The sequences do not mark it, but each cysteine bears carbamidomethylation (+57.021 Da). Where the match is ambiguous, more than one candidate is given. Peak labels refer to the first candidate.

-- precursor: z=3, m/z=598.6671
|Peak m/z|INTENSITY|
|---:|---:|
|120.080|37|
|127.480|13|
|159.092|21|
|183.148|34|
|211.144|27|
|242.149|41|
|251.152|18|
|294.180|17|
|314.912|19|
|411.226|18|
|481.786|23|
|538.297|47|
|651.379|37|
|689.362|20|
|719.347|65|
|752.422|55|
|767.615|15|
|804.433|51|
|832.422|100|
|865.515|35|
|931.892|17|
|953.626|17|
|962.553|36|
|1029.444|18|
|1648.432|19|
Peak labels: y4 (538.297), y5 +I (651.379), y6 +T (752.422), y7 +L (865.515), y8 +P (962.553), y8(2+) (481.786), b6 (719.347), b7 +L (832.422), a7 (804.433), int LP-28 (183.148), int LP (211.144)
Sequence: NRVEYGLPLTILSYR
Chance of being right: 90%
Modifications: none
Share of listed intensity explained: 64%
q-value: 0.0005
Protein match: Cytoplasmic tRNA 2-thiolation protein 1 (tut-1, O76365)
Protein positions: 113-127
Organism: Caenorhabditis elegans
Neutral mass: 1792.979 Da

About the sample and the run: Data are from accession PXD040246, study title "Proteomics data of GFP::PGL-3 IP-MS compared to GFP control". The sample analysed here came from Caenorhabditis elegans. Protein digestion was performed with trypsin. Instrument used: Orbitrap Exploris 480. Fragmentation used: HCD.